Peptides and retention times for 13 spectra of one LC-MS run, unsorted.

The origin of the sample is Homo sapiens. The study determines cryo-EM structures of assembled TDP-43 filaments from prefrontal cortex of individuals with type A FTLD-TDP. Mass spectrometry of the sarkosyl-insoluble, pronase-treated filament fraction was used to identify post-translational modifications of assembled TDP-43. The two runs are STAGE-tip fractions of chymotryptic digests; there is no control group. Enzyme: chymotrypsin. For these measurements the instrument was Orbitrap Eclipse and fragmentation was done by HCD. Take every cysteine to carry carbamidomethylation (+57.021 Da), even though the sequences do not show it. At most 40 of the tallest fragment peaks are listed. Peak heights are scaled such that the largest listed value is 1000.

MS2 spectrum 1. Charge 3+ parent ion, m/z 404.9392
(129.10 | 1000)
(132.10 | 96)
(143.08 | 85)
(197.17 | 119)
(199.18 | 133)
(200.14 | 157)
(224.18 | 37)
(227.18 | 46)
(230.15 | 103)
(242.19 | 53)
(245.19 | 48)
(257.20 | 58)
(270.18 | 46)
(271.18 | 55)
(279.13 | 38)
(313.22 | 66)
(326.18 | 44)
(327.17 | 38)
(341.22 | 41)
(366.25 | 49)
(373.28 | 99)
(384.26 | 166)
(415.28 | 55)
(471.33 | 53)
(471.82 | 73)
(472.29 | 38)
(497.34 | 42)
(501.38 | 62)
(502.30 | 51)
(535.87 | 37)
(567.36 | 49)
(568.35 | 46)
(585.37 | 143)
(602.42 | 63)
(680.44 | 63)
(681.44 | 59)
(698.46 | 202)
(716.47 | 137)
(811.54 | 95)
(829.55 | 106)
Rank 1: KKLLNDKKIL
Match probability: 0.95
Runners-up: n/a
Annotation: 129.10 [b2^2+], 132.10 [y1], 227.18 [y2-H2O], 242.19 [b4^2+], 245.19 [y2], 257.20 [b2], 341.22 [internal LLN], 373.28 [y3], 501.38 [y4]
Apparently also in the isolation window: KIAAIKKQLLS, charge 3, m/z 404.94; its peaks: 313.22 [b3], 384.26 [b4], 497.34 [b5], 716.47 [y6], 829.55 [y7]
Retention time: 36.6 min

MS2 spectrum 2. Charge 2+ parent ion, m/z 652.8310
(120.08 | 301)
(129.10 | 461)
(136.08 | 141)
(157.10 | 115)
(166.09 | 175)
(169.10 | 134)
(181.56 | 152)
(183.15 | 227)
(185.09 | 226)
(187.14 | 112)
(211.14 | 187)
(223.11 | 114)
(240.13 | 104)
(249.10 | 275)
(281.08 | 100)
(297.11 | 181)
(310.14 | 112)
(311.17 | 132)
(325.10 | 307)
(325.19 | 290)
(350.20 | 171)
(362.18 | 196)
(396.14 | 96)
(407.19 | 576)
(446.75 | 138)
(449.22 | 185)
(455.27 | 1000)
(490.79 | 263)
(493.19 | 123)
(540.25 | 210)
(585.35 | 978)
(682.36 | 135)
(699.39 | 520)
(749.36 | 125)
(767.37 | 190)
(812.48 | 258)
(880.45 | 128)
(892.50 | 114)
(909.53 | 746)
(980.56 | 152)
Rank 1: APAAATGGSTLPSGF
Match probability: 0.99
Runners-up: n/a
Annotation: 120.08 [Imm-F], 166.09 [y1], 169.10 [b2], 223.11 [y2], 240.13 [b3], 310.14 [y3], 311.17 [b4], 407.19 [y4], 767.37 [b10-H2O], 880.45 [b11-H2O]
Retention time: 65.0 min

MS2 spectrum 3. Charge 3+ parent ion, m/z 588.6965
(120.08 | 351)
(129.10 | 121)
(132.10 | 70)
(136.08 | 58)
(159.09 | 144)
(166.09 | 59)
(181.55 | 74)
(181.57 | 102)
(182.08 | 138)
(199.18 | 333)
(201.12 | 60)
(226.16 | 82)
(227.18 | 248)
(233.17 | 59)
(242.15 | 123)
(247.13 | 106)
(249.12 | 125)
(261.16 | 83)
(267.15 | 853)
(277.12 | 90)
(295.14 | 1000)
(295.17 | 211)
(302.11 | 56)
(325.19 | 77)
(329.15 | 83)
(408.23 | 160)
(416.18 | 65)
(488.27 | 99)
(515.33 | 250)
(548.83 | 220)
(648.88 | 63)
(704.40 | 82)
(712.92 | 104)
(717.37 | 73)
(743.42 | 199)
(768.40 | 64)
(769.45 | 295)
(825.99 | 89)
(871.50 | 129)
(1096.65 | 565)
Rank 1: ILLQTVPKQIDIRNL
Match probability: 0.99
Runners-up: n/a
Annotation: 132.10 [y1], 199.18 [a2], 227.18 [b2], 515.33 [y4], 548.83 [y9^2+], 648.88 [y11^2+], 704.40 [y12-NH3^2+], 712.92 [y12^2+], 769.45 [y13^2+], 825.99 [y14^2+], 871.50 [y7], 1096.65 [y9]
Retention time: 95.2 min

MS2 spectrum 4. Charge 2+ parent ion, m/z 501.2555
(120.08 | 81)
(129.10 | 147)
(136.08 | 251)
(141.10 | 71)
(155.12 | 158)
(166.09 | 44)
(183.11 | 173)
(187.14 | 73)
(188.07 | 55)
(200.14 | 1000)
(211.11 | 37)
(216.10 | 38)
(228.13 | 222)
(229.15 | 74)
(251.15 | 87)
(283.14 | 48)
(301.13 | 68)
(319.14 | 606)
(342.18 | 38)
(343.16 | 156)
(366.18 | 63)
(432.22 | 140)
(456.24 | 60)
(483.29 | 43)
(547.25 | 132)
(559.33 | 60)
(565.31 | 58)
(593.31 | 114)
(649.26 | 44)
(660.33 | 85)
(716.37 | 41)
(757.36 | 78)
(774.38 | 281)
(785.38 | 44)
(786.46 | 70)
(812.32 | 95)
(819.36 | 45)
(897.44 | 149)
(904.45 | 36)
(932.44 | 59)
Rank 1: NINIDIHY
Match probability: 0.99
Runners-up: n/a
Annotation: 136.08 [Imm-Y], 200.14 [a2], 211.11 [b2-NH3], 228.13 [b2], 251.15 [internal IH], 301.13 [y2-H2O], 319.14 [y2], 342.18 [b3], 343.16 [internal NID], 366.18 [internal DIH], 432.22 [y3], 456.24 [internal INID], 547.25 [y4], 660.33 [y5], 774.38 [y6]
Retention time: 68.9 min

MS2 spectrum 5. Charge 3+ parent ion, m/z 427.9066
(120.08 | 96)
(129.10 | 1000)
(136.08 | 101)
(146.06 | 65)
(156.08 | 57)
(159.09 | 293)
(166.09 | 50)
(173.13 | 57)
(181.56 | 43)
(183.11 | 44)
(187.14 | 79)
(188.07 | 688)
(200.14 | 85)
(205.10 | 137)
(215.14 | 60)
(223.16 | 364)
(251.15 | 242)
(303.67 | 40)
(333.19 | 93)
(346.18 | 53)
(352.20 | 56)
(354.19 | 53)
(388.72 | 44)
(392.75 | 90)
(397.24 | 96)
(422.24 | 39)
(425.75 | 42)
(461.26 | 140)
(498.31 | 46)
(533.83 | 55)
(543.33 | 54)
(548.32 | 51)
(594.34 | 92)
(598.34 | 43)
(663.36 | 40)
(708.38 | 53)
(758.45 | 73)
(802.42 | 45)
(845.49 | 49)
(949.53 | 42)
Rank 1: HITKGGNIGAKW
Match probability: 0.99
Runners-up: n/a
Annotation: 159.09 [Imm-W], 205.10 [y1], 223.16 [a2], 251.15 [b2], 333.19 [y2], 346.18 [b7-NH3^2+], 352.20 [b3], 422.24 [prec-NH3^3+], 461.26 [y4], 594.34 [b6], 708.38 [b7], 802.42 [y8], 949.53 [b10]
Retention time: 26.2 min

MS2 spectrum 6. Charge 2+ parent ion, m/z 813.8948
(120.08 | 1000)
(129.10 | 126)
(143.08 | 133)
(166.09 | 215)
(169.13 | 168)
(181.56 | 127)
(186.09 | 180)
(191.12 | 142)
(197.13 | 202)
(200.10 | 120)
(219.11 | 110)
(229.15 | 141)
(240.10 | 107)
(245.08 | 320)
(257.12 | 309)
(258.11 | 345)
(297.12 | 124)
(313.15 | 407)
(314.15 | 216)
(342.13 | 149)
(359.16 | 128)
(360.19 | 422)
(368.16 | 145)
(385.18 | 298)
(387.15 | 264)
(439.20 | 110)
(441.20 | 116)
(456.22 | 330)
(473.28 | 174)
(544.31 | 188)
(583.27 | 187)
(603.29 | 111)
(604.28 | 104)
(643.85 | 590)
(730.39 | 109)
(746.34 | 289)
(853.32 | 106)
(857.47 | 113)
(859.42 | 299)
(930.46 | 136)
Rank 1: AADEPVYIAGQQAFF
Match probability: 0.99
Runners-up: n/a
Annotation: 120.08 [Imm-F], 143.08 [b2], 166.09 [y1], 240.10 [b3-H2O], 257.12 [internal AGQ], 258.11 [b3], 313.15 [y2], 342.13 [internal DEP], 359.16 [a4], 360.19 [internal PVY], 385.18 [internal AGQQ], 387.15 [b4], 441.20 [internal DEPV], 473.28 [internal PVYI], 544.31 [internal PVYIA], 583.27 [b6], 746.34 [b7], 859.42 [b8], 930.46 [b9]
Retention time: 101.8 min

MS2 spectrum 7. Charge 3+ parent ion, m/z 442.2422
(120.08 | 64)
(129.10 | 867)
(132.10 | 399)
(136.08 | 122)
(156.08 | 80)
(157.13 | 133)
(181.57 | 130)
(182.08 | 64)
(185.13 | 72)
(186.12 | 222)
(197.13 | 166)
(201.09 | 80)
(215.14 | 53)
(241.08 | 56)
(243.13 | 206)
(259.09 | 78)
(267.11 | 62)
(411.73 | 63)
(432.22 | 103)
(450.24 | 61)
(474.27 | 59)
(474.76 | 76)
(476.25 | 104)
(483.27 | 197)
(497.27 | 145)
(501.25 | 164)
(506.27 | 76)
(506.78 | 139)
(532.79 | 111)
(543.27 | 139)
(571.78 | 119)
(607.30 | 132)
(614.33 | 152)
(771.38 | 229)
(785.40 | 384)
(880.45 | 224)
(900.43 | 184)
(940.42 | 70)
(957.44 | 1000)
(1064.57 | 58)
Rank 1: KKVHEEEIAEL
Match probability: 0.99
Runners-up: n/a
Annotation: 129.10 [b2^2+], 132.10 [y1], 243.13 [y2-H2O], 497.27 [b8^2+], 532.79 [b9^2+], 880.45 [b7], 1064.57 [b9]
Retention time: 30.1 min

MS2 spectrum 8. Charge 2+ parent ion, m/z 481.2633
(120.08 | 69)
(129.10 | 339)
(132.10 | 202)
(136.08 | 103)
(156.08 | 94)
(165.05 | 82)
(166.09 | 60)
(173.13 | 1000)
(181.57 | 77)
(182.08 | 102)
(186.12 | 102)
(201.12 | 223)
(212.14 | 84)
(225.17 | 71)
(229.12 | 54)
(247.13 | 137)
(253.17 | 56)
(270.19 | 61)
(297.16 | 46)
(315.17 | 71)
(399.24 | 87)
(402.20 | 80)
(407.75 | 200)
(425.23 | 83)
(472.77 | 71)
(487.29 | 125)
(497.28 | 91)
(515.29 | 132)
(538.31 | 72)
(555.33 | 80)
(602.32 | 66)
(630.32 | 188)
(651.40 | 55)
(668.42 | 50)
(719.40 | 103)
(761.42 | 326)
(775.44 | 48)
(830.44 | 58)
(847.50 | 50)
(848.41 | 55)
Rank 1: TVGKESIDL
Match probability: 0.98
Runners-up: n/a
Annotation: 132.10 [y1], 173.13 [a2], 186.12 [internal GK], 201.12 [b2], 229.12 [y2-H2O], 247.13 [y2], 297.16 [internal GKE-H2O], 315.17 [internal GKE], 402.20 [internal GKES], 487.29 [a5], 497.28 [b5-H2O], 515.29 [b5], 602.32 [b6], 761.42 [y7], 830.44 [b8]
Retention time: 43.6 min

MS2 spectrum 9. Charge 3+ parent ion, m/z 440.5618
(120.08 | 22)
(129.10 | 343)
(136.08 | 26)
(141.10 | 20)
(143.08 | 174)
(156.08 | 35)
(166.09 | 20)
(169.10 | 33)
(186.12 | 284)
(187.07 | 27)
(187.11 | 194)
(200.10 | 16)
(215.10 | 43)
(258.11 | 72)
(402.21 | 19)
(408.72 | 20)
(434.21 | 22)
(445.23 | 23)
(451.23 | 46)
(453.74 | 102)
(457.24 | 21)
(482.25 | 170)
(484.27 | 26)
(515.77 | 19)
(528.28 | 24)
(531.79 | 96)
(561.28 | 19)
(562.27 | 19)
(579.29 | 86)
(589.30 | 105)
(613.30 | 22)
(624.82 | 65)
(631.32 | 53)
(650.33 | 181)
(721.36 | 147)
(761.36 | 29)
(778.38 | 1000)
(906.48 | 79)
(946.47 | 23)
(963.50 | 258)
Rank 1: AADVGKGAAQREF
Match probability: 0.99
Runners-up: n/a
Annotation: 120.08 [Imm-F], 143.08 [b2], 166.09 [y1], 186.12 [internal GK], 187.07 [internal AD], 187.11 [internal DV-CO], 200.10 [internal AQ], 215.10 [internal DV], 258.11 [b3], 434.21 [y3-NH3], 445.23 [y8-NH3^2+], 451.23 [y3], 453.74 [y8^2+], 482.25 [y9^2+], 531.79 [y10^2+], 562.27 [y4-NH3], 579.29 [y4], 589.30 [y11^2+], 624.82 [y12^2+], 650.33 [y5], 721.36 [y6], 761.36 [y7-NH3], 778.38 [y7], 906.48 [y8], 946.47 [y9-NH3], 963.50 [y9]
Retention time: 23.3 min

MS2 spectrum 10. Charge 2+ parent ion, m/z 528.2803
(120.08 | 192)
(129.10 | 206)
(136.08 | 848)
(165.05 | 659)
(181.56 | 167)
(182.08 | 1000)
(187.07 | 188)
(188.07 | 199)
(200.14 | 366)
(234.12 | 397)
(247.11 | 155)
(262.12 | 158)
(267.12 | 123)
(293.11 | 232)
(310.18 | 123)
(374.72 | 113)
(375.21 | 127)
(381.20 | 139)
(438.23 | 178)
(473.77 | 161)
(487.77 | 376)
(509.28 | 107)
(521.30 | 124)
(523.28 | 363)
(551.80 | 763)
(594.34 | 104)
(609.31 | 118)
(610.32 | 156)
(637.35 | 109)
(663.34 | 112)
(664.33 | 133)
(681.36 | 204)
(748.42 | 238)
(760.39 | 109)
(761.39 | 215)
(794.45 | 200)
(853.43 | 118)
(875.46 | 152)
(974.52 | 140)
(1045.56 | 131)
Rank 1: NFLATAGAKY
Match probability: 0.99
Runners-up: n/a
Annotation: 120.08 [Imm-F], 136.08 [Imm-Y], 182.08 [y1], 200.14 [internal AK], 234.12 [a2], 262.12 [b2], 310.18 [y2], 375.21 [b3], 438.23 [y4], 509.28 [y5], 610.32 [y6], 663.34 [y7-H2O], 664.33 [y7-NH3], 681.36 [y7], 794.45 [y8]
Retention time: 55.3 min

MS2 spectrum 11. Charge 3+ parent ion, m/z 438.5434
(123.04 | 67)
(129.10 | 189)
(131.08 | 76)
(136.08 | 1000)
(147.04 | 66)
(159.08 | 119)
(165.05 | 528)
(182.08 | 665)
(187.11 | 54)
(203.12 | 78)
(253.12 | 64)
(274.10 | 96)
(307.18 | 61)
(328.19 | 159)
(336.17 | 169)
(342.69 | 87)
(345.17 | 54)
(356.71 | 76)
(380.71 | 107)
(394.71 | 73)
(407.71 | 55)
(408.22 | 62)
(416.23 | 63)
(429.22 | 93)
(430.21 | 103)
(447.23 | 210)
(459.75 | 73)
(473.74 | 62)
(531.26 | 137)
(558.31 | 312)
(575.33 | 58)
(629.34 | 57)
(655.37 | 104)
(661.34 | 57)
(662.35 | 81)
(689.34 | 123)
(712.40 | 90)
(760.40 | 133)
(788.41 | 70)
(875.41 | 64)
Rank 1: RDGTKMVSADAY
Match probability: 0.99
Runners-up: n/a
Annotation: 131.08 [internal GT-CO], 136.08 [Imm-Y], 159.08 [internal GT], 182.08 [y1], 187.11 [internal VS], 253.12 [y2], 274.10 [internal DGT], 336.17 [b6-H2O^2+], 345.17 [b6^2+], 394.71 [b7^2+], 429.22 [b8-H2O^2+], 430.21 [b4], 473.74 [b9^2+], 531.26 [b10^2+], 661.34 [a6], 689.34 [b6], 788.41 [b7]
Retention time: 25.7 min

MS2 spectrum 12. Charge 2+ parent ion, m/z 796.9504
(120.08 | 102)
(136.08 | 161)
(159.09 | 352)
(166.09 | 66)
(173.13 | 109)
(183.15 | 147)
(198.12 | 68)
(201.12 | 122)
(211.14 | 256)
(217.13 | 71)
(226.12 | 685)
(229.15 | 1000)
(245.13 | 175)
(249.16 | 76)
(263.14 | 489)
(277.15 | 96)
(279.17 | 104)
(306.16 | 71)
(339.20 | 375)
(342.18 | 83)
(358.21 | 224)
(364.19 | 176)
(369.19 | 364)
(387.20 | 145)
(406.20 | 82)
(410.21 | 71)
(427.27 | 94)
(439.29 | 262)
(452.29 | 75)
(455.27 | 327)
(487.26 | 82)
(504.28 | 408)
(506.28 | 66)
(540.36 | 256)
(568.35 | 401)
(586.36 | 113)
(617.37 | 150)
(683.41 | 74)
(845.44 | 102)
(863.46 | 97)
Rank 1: SIYLESVAILPQLF
Match probability: 0.99
Runners-up: n/a
Annotation: 120.08 [Imm-F], 136.08 [Imm-Y], 166.09 [y1], 173.13 [a2], 201.12 [b2], 279.17 [y2], 339.20 [internal LPQ], 364.19 [b3], 406.20 [internal YLE], 452.29 [internal ILPQ], 487.26 [y4-NH3], 504.28 [y4], 617.37 [y5], 845.44 [b8-H2O], 863.46 [b8]
Retention time: 104.1 min

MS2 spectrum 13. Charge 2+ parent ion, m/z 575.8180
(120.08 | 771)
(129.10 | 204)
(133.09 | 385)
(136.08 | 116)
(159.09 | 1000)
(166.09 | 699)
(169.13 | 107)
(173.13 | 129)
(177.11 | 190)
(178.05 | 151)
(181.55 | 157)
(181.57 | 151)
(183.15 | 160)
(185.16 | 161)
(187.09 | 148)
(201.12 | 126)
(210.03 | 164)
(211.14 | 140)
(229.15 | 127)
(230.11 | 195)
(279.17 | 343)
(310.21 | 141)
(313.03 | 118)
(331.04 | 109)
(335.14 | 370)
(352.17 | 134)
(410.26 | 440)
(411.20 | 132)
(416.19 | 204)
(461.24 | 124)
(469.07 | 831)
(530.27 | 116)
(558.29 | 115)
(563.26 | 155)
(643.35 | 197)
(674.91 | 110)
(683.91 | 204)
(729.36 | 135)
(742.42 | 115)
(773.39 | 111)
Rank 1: TQWFPIVIF
Match probability: 0.99
Runners-up: n/a
Annotation: 120.08 [Imm-F], 159.09 [Imm-W], 166.09 [y1], 230.11 [b2], 279.17 [y2], 310.21 [internal PIV], 416.19 [b3], 563.26 [b4], 773.39 [b6]
Retention time: 104.4 min